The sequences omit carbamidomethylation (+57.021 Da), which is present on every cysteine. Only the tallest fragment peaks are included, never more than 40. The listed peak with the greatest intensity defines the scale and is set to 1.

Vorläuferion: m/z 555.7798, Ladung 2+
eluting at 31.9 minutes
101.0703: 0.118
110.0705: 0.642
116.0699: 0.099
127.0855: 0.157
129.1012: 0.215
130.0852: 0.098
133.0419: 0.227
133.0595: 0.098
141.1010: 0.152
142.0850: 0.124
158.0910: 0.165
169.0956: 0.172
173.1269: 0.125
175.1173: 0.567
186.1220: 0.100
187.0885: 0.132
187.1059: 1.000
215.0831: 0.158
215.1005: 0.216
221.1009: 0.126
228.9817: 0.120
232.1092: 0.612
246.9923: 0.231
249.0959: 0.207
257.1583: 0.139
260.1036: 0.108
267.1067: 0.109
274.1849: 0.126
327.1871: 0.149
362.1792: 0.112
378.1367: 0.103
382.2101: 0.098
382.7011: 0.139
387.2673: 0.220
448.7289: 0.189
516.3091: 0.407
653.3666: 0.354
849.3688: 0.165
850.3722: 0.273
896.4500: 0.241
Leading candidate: DVDQHEIVR (99%)
Source protein: 40S ribosomal protein S19S, putative (bma-rps-19.2, A0A0K0J045); Observed mass: 1109.545 Da
Fragment annotation:
175.1173 y1
274.1849 y2
387.2673 y3
516.3091 y4
653.3666 y5
327.1871 y5(2+)
896.4500 y7
448.7289 y7(2+)
215.1005 b2
158.0910 y1-17
257.1583 y2-17
382.2101 y6-18(2+)
382.7011 y6-17(2+)
187.1059 a2
249.0959 int HE-18
267.1067 int HE
101.0703 immonium Q
110.0705 immonium H

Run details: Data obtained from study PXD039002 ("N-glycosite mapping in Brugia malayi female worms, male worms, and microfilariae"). Organism of origin: Brugia malayi. The sample: material: microfilariae; time: microfilariae; treatment: PNGase F deglycosylation in 18O water; extract: total tryptic peptides (no enrichment). Proteins were cut into peptides with trypsin. Instrument and fragmentation method: Q Exactive, HCD.